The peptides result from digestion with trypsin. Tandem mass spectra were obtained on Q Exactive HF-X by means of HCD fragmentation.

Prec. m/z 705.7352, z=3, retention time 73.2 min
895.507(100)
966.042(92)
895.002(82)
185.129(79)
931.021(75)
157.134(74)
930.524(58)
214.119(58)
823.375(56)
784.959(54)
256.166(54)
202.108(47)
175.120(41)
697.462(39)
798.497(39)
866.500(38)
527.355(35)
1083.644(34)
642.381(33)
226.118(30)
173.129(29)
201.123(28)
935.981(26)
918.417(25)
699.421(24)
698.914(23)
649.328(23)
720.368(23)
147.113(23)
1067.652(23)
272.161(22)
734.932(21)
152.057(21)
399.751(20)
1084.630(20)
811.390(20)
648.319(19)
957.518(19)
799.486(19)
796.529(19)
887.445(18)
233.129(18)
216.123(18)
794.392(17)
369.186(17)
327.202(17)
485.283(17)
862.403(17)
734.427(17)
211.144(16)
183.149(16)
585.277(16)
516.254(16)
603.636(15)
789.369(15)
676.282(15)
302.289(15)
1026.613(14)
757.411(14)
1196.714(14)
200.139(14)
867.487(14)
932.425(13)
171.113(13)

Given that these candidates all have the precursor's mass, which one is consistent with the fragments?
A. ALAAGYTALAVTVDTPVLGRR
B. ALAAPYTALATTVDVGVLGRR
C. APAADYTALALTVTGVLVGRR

Candidate A: ALAAGYTALAVTVDTPVLGRR.

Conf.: almost certain
Marked peaks:
m/z 157.134: a2
m/z 171.113: int AV
m/z 173.129: int VT-CO
m/z 175.120: y1
m/z 185.129: b2
m/z 201.123: int VT
m/z 256.166: b3
m/z 272.161: int AVT
m/z 327.202: b4
m/z 399.751: y7++
m/z 642.381: y12++
m/z 698.914: y13++
m/z 699.421: y13++ isotope
m/z 734.427: y14++
m/z 734.932: y14++ isotope
m/z 784.959: y15++
m/z 798.497: y7
m/z 866.500: y16++
m/z 895.002: y17++
m/z 895.507: y8-H2O
m/z 930.524: y18++
m/z 931.021: y18++ isotope
m/z 957.518: y19-NH3++
m/z 966.042: y19++